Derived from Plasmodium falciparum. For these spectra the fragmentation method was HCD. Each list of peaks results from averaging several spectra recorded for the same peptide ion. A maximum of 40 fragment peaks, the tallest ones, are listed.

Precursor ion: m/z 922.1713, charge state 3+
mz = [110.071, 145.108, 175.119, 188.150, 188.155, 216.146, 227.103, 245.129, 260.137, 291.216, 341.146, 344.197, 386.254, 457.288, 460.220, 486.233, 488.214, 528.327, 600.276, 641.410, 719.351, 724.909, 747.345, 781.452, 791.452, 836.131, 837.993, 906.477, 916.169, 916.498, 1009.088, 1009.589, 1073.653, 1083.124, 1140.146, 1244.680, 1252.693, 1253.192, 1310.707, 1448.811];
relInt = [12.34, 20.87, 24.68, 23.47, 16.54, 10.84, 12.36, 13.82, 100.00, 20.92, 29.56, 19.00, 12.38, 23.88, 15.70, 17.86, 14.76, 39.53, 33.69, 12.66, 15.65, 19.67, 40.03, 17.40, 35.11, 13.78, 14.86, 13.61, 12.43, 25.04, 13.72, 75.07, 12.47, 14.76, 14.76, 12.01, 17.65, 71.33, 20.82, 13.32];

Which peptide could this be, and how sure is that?
[iTRAQ4plex]-DPENFPFVIIGNK[iTRAQ4plex]VDETNK[iTRAQ4plex]R (confidence 0.99)

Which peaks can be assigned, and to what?
ion	m/z
b1	260.137
y15^2	1009.589
y19^2	1253.192
b5	747.345
y5	791.452
b4	600.276
int PEN	341.146
p-17^3	916.498
y1	175.119
int PFVI	457.288
tag ion	145.108
y10^2	724.909
int PFV	344.197
b3	486.233
y11^2	781.452
a5	719.351
y12^2	837.993
int PENF	488.214
y16^2	1083.124
y17^2	1140.146
int FP	245.129
y6	906.477
y10	1448.811
p-18^3	916.169
int PE	227.103
y19-17^2	1244.680